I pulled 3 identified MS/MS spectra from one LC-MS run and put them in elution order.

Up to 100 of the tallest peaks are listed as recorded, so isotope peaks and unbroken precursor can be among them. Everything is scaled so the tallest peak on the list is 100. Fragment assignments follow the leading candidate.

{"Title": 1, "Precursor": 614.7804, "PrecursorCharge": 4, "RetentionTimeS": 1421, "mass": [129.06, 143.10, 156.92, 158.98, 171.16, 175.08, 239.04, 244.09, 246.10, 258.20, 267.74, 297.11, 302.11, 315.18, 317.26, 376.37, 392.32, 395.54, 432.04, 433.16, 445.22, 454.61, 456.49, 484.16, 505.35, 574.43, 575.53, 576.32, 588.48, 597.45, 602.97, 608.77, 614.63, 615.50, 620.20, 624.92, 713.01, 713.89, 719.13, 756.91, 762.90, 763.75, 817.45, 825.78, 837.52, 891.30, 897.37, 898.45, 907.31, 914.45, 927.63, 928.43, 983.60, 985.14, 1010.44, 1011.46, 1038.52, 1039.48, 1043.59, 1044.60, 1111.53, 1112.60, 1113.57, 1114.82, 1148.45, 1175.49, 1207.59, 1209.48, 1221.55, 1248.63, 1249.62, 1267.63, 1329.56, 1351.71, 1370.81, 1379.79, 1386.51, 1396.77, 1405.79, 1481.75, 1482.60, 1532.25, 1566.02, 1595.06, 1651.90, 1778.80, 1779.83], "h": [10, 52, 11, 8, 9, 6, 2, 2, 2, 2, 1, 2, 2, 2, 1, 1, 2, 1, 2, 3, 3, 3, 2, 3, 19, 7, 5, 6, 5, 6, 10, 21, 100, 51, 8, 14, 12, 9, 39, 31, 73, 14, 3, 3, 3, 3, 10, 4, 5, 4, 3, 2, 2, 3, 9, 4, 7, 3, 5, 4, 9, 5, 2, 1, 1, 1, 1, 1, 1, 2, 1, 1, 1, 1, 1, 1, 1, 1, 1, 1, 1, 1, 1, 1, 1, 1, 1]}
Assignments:
ion	m/z
a2	143.10
b2	171.16
y1	175.08
b3	302.11
y6(2+)	392.32
y4	505.35
y5	620.20
y10(2+)	624.92
y18(3+)	719.13
y19-H2O(3+)	756.91
y19(3+)	762.90
b15(2+)	837.52
y7	897.37
y7 isotope	898.45
y15(2+)	927.63
y16(2+)	985.14
y8	1010.44
y8 isotope	1011.46
y9	1111.53
y9 isotope	1112.60
y10	1248.63
y10 isotope	1249.62
Call: GIMGEDTRNPHHTLNYDSNER
Reliability: confident, 99%

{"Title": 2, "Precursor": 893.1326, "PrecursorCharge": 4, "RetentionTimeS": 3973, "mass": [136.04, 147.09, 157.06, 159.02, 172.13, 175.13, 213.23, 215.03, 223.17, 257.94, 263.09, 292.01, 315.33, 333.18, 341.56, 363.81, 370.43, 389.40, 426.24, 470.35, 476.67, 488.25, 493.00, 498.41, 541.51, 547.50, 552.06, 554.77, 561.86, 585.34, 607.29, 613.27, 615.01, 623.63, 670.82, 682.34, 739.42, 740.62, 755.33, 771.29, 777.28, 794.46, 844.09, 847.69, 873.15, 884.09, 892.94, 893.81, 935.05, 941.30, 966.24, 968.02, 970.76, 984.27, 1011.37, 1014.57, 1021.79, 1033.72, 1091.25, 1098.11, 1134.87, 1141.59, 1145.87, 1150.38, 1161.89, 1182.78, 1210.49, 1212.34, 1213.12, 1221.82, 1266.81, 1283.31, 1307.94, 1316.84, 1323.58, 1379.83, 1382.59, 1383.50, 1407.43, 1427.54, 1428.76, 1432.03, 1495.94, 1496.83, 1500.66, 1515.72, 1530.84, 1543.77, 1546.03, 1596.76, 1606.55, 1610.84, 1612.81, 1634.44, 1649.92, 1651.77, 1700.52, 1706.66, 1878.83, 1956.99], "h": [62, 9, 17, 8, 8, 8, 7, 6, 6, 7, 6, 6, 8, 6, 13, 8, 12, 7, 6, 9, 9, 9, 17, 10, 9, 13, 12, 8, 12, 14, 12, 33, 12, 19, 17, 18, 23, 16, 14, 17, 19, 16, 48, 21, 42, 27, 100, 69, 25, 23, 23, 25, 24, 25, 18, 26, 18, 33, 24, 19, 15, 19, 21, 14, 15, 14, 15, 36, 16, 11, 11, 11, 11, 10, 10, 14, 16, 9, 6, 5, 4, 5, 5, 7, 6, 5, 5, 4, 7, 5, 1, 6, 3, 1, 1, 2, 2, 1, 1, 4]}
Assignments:
ion	m/z
imm Y	136.04
y1	147.09
b6(2+)	363.81
a4	470.35
b9(2+)	493.00
b4	498.41
a5	585.34
y5	607.29
b5	613.27
b9	984.27
y10	1210.49
y22(2+)	1212.34
b24-H2O(2+)	1266.81
y12	1382.59
y12 isotope	1383.50
y14	1596.76
b18-NH3	1956.99
Call: RLLDDISNGYDDTEDGGHTLGDCSYSYETTEK
Reliability: fairly confident, 90%

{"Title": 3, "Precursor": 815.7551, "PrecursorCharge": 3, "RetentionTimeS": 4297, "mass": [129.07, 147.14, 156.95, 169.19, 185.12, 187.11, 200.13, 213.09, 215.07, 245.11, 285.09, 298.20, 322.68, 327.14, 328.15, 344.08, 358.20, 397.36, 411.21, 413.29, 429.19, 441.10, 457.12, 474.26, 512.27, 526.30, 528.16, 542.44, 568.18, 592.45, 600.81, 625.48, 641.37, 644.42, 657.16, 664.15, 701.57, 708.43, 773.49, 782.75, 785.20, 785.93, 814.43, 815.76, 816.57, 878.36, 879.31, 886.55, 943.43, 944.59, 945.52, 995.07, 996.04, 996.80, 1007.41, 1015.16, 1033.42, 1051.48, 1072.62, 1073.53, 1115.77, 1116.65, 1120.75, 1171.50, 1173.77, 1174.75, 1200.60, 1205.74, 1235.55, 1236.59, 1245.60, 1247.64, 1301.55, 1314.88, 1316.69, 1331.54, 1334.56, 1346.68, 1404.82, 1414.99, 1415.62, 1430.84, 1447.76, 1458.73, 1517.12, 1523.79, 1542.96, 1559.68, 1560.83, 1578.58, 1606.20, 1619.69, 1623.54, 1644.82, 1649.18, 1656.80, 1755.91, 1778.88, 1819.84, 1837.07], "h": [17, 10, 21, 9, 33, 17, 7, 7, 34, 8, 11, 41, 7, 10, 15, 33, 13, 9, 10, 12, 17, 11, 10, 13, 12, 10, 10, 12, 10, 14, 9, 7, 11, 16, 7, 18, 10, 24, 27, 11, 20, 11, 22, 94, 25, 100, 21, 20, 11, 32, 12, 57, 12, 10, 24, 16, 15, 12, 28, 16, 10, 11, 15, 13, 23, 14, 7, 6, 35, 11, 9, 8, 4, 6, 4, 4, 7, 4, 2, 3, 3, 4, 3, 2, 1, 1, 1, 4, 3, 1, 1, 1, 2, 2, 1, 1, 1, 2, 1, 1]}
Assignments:
ion	m/z
y1-H2O	129.07
y1	147.14
a2	187.11
y2-H2O	200.13
b2	215.07
y6(2+)	322.68
y3-H2O	328.15
b3	344.08
b4	457.12
y4	474.26
y11(2+)	600.81
y6	644.42
y19(3+)	701.57
y7	773.49
y21(3+)	782.75
y8	886.55
y17(2+)	944.59
y18(2+)	995.07
b9	1033.42
y19(2+)	1051.48
y10	1072.62
y10 isotope	1073.53
y21(2+)	1173.77
y11	1200.60
b11	1245.60
b13	1430.84
b14	1559.68
b14 isotope	1560.83
Call: VDELTCEKDVLQGELEAVKQAK
Reliability: confident, 99%

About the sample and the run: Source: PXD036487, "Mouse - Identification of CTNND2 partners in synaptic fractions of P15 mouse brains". Sample from Mus musculus. Recorded for this sample: strain: Swiss; material: brain synaptic membrane fraction; time: postnatal day 15. Protease: trypsin. Instrument: Orbitrap Fusion (fragmentation by HCD). Fragments were measured at unit resolution, so match them within 0.5 m/z.